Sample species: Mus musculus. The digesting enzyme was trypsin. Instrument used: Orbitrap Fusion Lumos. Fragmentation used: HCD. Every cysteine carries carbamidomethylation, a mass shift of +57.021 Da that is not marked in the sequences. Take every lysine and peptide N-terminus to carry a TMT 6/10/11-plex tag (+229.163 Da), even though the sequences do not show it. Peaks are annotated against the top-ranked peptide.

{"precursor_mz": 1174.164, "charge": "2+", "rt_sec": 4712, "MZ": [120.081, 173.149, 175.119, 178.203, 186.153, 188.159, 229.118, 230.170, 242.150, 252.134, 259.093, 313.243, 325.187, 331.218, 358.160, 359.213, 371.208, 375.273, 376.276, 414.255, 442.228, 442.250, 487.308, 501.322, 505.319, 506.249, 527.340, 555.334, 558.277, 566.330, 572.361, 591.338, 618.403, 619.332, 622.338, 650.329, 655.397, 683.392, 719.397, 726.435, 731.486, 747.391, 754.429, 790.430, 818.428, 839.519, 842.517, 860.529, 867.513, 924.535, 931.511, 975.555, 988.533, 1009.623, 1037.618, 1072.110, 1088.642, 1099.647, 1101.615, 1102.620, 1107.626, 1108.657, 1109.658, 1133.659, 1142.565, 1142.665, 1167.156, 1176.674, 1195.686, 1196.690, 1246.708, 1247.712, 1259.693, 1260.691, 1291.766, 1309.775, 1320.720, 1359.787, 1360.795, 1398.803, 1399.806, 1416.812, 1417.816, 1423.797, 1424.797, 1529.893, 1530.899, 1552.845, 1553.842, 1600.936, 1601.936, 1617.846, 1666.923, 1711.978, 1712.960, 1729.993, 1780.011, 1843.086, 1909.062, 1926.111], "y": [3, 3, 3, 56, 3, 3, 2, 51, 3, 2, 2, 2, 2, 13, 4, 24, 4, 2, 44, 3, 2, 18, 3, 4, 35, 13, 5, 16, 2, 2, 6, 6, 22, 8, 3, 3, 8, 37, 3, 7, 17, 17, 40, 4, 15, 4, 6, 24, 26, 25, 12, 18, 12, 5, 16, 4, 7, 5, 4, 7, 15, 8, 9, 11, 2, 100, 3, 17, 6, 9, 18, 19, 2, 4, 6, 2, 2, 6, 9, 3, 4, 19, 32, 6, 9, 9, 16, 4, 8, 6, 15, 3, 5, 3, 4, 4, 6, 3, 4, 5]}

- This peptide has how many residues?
  Peptide length = 17 residues.

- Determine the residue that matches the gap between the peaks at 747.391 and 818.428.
  The gap amounts to 71.037; the matching residue is alanine (A) at residue mass 71.037.

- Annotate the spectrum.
  whole tag at 230.17 | internal ALG at 242.15 | a1 at 331.22 | internal IDE at 358.16 | b1 at 359.21 | y1 at 376.28 | b2-CH4SO at 442.25 | y2-H2O at 487.31 | y2 at 505.32 | b2 at 506.25 | b3-CH4SO at 555.33 | a3 at 591.34 | y3 at 618.40 | b3 at 619.33 | b4-CH4SO at 683.39 | a4 at 719.40 | y4 at 731.49 | b4 at 747.39 | b5-CH4SO at 754.43 | a5 at 790.43 | b5 at 818.43 | y5-H2O at 842.52 | y5 at 860.53 | b6-CH4SO at 867.51 | b7-CH4SO at 924.54 | b6 at 931.51 | y6 at 975.56 | b7 at 988.53 | b8-CH4SO at 1037.62 | y7 at 1088.64 | b8 at 1101.62 | b9-CH4SO at 1108.66 | b9-CH4SO iso1 at 1109.66 | b10-CH4SO at 1195.69 | y9 at 1246.71 | y9 iso1 at 1247.71 | b10 at 1259.69 | y10 at 1359.79 | y10 iso1 at 1360.80 | y11-H2O at 1398.80 | y11-H2O iso1 at 1399.81 | y11 at 1416.81 | y11 iso1 at 1417.82 | b12-CH4SO at 1423.80 | b12-CH4SO iso1 at 1424.80 | y12 at 1529.89 | y12 iso1 at 1530.90 | b13-CH4SO at 1552.85 | b13-CH4SO iso1 at 1553.84 | y13 at 1600.94 | y14-NH3 at 1711.98

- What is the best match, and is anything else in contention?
  EM[Oxidation]LQALGLASIDELIEK
Chance of being right: 0.99
Other contenders: -

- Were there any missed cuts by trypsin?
  There are none.